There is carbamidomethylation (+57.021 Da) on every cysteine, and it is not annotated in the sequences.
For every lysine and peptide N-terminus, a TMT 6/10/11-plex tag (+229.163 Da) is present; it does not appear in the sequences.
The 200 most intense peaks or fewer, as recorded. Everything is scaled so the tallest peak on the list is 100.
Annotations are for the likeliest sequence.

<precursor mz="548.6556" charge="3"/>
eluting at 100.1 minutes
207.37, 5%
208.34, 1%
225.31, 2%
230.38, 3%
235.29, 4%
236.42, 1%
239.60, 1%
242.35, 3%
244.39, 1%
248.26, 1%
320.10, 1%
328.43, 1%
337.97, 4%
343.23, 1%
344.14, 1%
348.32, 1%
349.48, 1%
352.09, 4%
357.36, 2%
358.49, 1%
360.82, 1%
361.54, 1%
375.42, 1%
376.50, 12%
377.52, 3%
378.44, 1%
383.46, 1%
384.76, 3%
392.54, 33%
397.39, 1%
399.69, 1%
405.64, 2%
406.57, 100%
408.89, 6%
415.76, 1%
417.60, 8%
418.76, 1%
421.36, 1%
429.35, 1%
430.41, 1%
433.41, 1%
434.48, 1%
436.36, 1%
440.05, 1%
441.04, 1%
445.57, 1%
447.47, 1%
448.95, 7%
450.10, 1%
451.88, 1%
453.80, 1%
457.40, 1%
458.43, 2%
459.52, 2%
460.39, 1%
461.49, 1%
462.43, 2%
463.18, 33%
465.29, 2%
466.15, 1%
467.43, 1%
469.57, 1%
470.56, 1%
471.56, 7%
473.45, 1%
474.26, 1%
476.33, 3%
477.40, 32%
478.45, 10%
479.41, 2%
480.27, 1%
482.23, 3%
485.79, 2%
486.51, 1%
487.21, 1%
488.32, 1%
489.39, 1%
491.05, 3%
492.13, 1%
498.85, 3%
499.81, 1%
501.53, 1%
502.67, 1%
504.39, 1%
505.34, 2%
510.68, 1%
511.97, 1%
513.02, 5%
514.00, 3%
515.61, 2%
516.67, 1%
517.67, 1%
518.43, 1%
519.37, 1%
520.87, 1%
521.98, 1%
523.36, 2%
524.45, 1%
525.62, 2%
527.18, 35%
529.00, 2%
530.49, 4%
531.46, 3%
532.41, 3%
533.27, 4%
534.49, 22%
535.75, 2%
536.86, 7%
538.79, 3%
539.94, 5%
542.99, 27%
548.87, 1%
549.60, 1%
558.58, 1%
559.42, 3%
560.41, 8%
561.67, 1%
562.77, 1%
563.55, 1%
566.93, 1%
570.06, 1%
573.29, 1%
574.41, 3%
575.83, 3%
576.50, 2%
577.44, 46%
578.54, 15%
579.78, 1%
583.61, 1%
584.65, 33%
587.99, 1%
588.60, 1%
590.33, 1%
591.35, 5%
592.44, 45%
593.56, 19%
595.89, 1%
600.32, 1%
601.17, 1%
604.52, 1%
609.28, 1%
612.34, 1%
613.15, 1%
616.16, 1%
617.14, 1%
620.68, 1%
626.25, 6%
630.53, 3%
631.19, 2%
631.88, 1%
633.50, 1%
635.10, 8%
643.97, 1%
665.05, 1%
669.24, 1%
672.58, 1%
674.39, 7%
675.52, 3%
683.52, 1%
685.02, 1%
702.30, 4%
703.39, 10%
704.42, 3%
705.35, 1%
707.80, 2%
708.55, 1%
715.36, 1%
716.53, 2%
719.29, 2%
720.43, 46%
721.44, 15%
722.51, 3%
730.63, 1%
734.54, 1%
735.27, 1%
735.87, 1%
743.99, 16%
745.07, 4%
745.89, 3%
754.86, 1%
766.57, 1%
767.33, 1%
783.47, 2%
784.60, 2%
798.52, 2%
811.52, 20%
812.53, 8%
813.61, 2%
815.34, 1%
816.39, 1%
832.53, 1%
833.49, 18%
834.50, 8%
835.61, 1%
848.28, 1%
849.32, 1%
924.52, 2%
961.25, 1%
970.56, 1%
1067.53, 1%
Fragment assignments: 376.50 y1, 477.40 y2, 592.44 y3, 720.43 y4, 833.49 y5, 534.49 y7^2+, 577.44 b3, 674.39 b4, 811.52 b5, 406.57 b5^2+, 463.18 b6^2+, 527.18 b7^2+, 584.65 b8^2+, 574.41 y3-H2O, 703.39 y4-NH3, 559.42 b3-H2O, 542.99 precursor-H2O^3+, 377.52 y1 isotope, 578.54 b3 isotope, 593.56 y3 isotope, 675.52 b4 isotope, 704.42 y4-NH3 isotope, 721.44 y4 isotope, 812.53 b5 isotope, 834.50 y5 isotope
Top candidate: FTVPHLQDTK
Chance of being right: 0.99
Also possible: none
Modified residues: only the fixed ones; Theoretical neutral mass: 1642.9448 Da; Error: +0.1 ppm; Share of listed intensity explained: 62%; Cleavages seen: 7 of 9; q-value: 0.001; Organism: Mus musculus; Measured neutral mass: 1642.945 Da; Residues the ladder does not order: F1-V3

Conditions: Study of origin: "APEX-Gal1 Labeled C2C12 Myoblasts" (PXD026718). The sample derives from Mus musculus. Sample conditions: strain: C2C12; material: myoblast cells; treatment: APEX-galectin-1 proximity labeling; extract: streptavidin enrichment of biotinylated proteins. Digestion of the proteins employed trypsin. The instrument was Orbitrap Fusion, and the fragmentation method was CID. Fragment m/z values are accurate only to about 0.5.